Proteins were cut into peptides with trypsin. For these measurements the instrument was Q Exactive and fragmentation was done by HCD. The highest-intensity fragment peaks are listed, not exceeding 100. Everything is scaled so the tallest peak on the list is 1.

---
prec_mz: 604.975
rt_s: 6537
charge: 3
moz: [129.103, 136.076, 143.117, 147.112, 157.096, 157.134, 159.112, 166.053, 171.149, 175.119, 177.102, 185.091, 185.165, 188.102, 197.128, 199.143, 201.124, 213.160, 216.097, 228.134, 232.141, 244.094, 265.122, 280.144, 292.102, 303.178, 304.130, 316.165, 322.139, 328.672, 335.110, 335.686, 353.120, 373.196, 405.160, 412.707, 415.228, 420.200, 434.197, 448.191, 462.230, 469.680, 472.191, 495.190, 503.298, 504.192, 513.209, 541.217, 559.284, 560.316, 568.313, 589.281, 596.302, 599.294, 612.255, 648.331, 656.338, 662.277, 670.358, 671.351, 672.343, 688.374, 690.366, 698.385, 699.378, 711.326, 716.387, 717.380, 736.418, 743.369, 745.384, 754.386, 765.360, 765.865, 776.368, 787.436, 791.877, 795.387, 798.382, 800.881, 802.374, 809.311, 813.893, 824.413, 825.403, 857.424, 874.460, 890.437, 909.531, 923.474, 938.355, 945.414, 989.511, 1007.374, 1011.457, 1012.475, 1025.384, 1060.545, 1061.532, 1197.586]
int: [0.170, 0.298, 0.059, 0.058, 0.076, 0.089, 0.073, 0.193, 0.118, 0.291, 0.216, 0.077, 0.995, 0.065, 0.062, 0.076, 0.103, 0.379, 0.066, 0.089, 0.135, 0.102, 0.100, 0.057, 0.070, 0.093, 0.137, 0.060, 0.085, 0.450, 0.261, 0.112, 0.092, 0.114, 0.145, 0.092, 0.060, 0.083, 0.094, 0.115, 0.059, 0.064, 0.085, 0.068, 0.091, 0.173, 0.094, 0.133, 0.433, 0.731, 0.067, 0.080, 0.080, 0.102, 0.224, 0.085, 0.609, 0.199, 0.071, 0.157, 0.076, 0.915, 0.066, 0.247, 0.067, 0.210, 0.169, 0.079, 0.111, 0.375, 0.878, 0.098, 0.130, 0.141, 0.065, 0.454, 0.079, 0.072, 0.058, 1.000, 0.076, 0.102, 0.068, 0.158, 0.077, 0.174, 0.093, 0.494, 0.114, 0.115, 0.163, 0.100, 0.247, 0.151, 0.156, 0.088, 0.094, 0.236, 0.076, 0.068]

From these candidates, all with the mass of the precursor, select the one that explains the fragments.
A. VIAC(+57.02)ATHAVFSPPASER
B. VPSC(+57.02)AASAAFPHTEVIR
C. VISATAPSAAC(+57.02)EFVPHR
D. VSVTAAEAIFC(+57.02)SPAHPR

Final answer: A, VIAC(+57.02)ATHAVFSPPASER. Matching b and y ions: 17 for A, 3 for B, 4 for C and 4 for D.

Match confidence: 0.99
Interpreted peaks: 175.12 (y1) | 462.23 (y4) | 559.28 (y5) | 280.14 (y5^2) | 656.34 (y6) | 328.67 (y6^2) | 743.37 (y7) | 890.44 (y8) | 989.51 (y9) | 1060.55 (y10) | 765.36 (y14^2) | 800.88 (y15^2) | 857.42 (y16^2) | 213.16 (b2) | 824.41 (b8) | 412.71 (b8^2) | 923.47 (b9) | 791.88 (y15-H2O^2) | 185.17 (a2) | 765.87 (y14^2 iso1)